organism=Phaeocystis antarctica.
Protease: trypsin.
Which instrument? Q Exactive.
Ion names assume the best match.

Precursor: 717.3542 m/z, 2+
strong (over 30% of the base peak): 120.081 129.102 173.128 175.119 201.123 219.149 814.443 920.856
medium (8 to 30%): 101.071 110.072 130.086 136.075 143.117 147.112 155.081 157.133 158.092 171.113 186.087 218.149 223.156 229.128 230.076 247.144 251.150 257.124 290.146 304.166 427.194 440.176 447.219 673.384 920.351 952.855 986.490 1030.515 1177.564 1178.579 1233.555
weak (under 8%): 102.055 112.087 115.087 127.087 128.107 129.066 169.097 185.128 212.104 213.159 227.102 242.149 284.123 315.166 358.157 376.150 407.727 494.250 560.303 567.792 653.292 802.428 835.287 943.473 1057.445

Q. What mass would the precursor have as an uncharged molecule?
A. Computed: 1432.694 Da. Method: (m/z − 1.00728) × 2.

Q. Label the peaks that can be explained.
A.
175.119 → y1
814.443 → y7
407.727 → y7^2
1030.515 → y9
129.066 → b2
186.087 → b3
257.124 → b4
101.071 → a2
158.092 → a3
229.128 → a4
102.055 → Imm-E
112.087 → Imm-R-NH3
120.081 → Imm-F

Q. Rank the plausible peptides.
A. GAGAFSEPETQAIR
Reliability: 0.99

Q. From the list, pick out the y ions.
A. y1, y7 and y9.